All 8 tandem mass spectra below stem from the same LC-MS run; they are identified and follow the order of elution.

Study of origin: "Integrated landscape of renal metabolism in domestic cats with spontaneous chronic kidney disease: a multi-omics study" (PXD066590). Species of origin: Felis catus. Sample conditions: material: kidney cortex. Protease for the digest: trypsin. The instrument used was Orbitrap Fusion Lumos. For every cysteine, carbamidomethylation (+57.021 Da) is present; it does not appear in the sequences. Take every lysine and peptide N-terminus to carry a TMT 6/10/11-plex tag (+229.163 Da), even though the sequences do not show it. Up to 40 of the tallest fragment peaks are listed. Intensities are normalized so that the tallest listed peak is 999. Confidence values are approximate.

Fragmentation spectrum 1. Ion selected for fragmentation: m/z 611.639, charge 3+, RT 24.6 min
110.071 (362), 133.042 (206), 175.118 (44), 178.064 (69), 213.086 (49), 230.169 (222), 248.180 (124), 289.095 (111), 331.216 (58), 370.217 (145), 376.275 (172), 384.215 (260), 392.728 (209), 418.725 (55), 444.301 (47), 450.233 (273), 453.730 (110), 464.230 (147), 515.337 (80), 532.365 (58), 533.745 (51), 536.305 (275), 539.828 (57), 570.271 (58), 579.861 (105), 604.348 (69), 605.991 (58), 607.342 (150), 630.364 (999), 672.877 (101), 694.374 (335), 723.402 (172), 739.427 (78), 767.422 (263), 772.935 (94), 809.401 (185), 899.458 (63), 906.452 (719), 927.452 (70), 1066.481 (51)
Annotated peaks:
110.07  imm H
133.04  imm C(cam)
213.09  PD internal
230.17  intact tag
331.22  b(1)
376.28  y(1)
384.22  b(5)(2+)
444.30  b(2)
453.73  y(6)(2+)
464.23  b(6)(2+)
515.34  b(3)
533.75  y(7)(2+)
536.31  y(2)
570.27  b(8)(2+)
607.34  y(3)
630.36  b(4)
694.37  y(4)
739.43  a(5)
767.42  b(5)
809.40  y(5)
899.46  a(6)
906.45  y(6)
927.45  b(6)
1066.48  y(7)
Hits: {"TIADHCPDSACK": "99%"}
Chemical formula: C70[13C]8H127N19[15N]2O25S2; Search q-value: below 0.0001; Source protein: Catenin alpha 1 (CTNNA1, A0ABI7ZCV9); Precursor neutral mass: 1831.895 Da

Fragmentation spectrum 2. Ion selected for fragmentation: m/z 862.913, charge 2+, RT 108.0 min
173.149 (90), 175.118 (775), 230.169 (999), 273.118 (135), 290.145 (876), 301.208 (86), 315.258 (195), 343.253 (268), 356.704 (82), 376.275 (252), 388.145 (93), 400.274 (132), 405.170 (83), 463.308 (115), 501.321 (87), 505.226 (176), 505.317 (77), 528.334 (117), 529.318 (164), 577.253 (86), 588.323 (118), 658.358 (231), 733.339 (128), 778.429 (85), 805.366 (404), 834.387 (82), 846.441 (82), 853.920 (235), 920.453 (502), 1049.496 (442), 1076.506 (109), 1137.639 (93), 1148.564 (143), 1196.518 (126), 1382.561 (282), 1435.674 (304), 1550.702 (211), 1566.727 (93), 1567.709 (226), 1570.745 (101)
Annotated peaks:
175.12  y(1)
230.17  intact tag
273.12  y(2)-NH3
290.15  y(2)
315.26  a(1)
343.25  b(1)
388.15  y(3)-NH3
400.27  b(2)
405.17  y(3)
501.32  a(3)
529.32  b(3)
577.25  y(5)
658.36  b(4)
805.37  y(7)
920.45  b(6)
1049.50  b(7)
1148.56  b(8)
1382.56  y(12)
1435.67  b(11)
1550.70  b(12)
Hits: {"LGEEFDEVTADDR": "99%"}
Chemical formula: C70[13C]4H114N17[15N]O29; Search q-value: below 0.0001; Source protein: Cytosolic fatty-acid binding proteins domain-containing protein (FABP4, A0ABI7W7X0); Precursor neutral mass: 1723.811 Da

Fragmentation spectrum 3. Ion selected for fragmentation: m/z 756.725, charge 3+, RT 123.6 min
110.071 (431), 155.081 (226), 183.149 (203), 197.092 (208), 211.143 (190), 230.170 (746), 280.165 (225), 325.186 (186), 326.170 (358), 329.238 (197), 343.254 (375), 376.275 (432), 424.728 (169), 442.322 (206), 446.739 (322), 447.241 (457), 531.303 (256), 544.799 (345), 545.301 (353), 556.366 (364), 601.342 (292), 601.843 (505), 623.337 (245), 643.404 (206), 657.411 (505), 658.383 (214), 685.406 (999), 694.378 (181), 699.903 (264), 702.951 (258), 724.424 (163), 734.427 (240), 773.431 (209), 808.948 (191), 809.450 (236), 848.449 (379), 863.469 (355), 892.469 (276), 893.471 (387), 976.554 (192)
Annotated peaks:
230.17  intact tag
343.25  b(1)
376.28  y(1)
424.73  y(6)(2+)
623.34  y(3)
694.38  y(4)
734.43  b(4)
848.45  y(6)
863.47  b(5)
976.55  b(6)
Hits: {"LYLDELEGGSNPGASCK": "99%"}
Chemical formula: C92[13C]8H160N22[15N]2O33S; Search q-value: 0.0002; Source protein: PDZ domain-containing protein (GOPC, A0ABI7XD57); Precursor neutral mass: 2267.153 Da

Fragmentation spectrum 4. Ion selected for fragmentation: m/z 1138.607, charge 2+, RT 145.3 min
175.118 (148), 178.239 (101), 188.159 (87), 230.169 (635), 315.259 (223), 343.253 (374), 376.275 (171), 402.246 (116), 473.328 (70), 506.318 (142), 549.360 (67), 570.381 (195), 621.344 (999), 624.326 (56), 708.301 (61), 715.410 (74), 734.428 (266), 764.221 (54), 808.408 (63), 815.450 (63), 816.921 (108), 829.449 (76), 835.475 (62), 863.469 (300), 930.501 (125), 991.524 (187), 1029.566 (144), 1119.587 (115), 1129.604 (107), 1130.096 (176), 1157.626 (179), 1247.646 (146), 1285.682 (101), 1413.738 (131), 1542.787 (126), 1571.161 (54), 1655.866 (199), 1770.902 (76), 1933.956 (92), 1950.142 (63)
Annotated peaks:
175.12  y(1)
230.17  intact tag
315.26  a(1)
343.25  b(1)
402.25  y(3)
506.32  b(2)
621.34  b(3)
715.41  y(6)
734.43  b(4)
829.45  y(7)
835.48  a(5)
863.47  b(5)
930.50  y(8)
991.52  b(6)
1029.57  y(9)
1119.59  b(7)
1129.60  prec-H2O(2+)
1130.10  prec-NH3(2+)
1157.63  y(10)
1247.65  b(8)
1285.68  y(11)
1413.74  y(12)
1542.79  y(13)
1655.87  y(14)
1770.90  y(15)
1933.96  y(16)
Hits: {"LYDIEQQQVTNALENIR": "99%"}
Chemical formula: C96[13C]4H163N26[15N]O33; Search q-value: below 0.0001; Source protein: Crystallin lambda 1 (CRYL1, A0ABI7YSK2); Precursor neutral mass: 2275.199 Da

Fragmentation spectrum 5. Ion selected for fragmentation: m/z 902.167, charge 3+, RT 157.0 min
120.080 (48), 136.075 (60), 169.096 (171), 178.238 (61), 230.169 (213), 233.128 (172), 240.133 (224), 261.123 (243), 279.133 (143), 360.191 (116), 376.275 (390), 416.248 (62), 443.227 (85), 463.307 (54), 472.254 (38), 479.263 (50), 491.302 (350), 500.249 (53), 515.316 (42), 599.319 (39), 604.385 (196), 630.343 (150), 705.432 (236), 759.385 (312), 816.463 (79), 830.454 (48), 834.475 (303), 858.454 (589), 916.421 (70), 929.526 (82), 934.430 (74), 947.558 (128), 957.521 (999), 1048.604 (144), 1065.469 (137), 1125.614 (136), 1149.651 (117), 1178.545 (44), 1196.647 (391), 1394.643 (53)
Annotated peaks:
136.08  imm Y
169.10  PA internal
230.17  intact tag
233.13  PY-CO internal
240.13  PAA internal
261.12  PY internal
360.19  PYV internal
376.28  y(1)
416.25  b(1)
491.30  y(2)
500.25  PAAPY internal
515.32  b(2)
599.32  PAAPYV internal
604.39  y(3)
630.34  b(3)
705.43  y(4)
759.39  b(4)
816.46  y(5)-H2O
830.45  a(5)
834.48  y(5)
858.45  b(5)
929.53  a(6)
947.56  y(6)
957.52  b(6)
1048.60  y(7)
1125.61  b(8)
1149.65  y(8)
1196.65  b(9)
Hits: {"WVDEVVPAAPYVTTLETLDK": "99%"}
Chemical formula: C120[13C]8H200N24[15N]2O37; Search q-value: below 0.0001; Source protein: ethanolamine-phosphate cytidylyltransferase (PCYT2, A0ABI7YHN7); Precursor neutral mass: 2703.479 Da

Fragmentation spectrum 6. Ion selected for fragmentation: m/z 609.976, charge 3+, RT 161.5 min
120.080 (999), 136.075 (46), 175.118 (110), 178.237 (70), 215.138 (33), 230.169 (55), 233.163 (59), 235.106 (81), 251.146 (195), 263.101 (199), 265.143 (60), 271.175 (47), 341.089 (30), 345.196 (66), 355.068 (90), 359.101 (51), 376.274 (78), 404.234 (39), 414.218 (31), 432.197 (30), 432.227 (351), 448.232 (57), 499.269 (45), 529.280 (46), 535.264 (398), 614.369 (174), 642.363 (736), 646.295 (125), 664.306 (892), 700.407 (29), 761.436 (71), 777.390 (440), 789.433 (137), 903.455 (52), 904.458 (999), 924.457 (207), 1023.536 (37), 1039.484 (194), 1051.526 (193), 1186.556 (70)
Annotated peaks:
120.08  imm F
175.12  y(1)
230.17  intact tag
235.11  FD-CO internal
263.10  FD internal
271.18  y(2)-NH3
345.20  b(1)
404.23  a(2)
414.22  b(2)-H2O
432.23  b(2)
448.23  y(3)
529.28  b(3)
535.26  y(4)
614.37  a(4)
642.36  b(4)
646.30  y(5)-H2O
664.31  y(5)
761.44  a(5)
777.39  y(6)
789.43  b(5)
904.46  b(6)
924.46  y(7)
1023.54  a(7)
1039.48  y(8)
1051.53  b(7)
1186.56  y(9)
Hits: {"DSPLFDFIESCLR": "99%"}
Chemical formula: C79[13C]4H127N18[15N]O25S; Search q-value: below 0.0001; Source protein: Coatomer subunit gamma (COPG1, A0ABI7WWC1); Precursor neutral mass: 1826.906 Da

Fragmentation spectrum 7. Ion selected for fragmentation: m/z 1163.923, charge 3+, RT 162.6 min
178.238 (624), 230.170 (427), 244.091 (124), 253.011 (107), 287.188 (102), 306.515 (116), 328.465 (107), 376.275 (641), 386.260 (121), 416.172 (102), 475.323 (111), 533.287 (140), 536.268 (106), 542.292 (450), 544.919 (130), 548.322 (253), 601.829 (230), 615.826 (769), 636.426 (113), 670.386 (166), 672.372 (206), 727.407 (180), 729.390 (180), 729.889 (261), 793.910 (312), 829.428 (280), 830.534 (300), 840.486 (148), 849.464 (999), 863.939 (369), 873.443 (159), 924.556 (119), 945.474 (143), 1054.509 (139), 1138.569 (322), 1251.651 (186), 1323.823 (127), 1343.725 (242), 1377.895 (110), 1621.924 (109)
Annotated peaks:
230.17  intact tag
244.09  EN internal
287.19  b(1)
376.28  y(1)
386.26  b(2)
533.29  b(8)-H2O(2+)
542.29  b(8)(2+)
548.32  y(3)
615.83  b(9)(2+)
670.39  b(4)
672.37  b(10)(2+)
727.41  b(5)
729.39  b(11)(2+)
729.89  b(11)(2+) M+1
793.91  b(12)(2+)
829.43  b(13)(2+)
840.49  b(6)
849.46  y(6)
863.94  b(14)-H2O(2+)
873.44  y(14)(2+)
945.47  b(15)-H2O(2+)
1054.51  b(17)-H2O(2+)
1138.57  y(9)
1251.65  y(10)
1343.73  b(10)
Hits: {"GVFHGIENFINEASYMSILGMTPGFGDK": "99%"}
Chemical formula: C153[13C]8H243N35[15N]2O45S2; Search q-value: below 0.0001; Source protein: Glutamate dehydrogenase 1, mitochondrial (GLUD1, A0ABI7WMV6); Precursor neutral mass: 3488.747 Da

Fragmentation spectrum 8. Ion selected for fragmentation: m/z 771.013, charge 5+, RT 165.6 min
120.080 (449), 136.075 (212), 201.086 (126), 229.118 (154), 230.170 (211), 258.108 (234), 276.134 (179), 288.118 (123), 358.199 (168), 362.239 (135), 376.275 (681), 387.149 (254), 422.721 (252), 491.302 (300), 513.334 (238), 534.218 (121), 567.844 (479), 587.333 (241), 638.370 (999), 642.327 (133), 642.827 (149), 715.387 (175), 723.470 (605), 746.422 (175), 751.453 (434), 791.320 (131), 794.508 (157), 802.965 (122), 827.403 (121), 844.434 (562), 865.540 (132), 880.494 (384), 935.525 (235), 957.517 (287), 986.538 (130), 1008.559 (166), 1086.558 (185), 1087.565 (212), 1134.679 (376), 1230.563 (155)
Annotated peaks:
229.12  LD internal
230.17  intact tag
258.11  QE internal
362.24  y(4)(2+)
376.28  y(1)
513.33  y(2)
567.84  y(9)(2+)
587.33  b(4)
715.39  b(5)
723.47  y(4)
746.42  y(12)(2+)
794.51  y(5)
802.97  y(13)(2+)
827.40  b(6)-NH3
844.43  b(6)
865.54  y(6)
957.52  b(7)
1086.56  b(8)
1087.57  b(8) M+1
1134.68  y(9)
Hits: {"AASQQEIEQSIETLNMLMLDLEPTAAAPLHK": "90%"}
Chemical formula: C162[13C]8H282N40[15N]2O54S2; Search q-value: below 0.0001; Source protein: Tensin 1 (TNS1, A0ABI7Y9K7); Precursor neutral mass: 3850.029 Da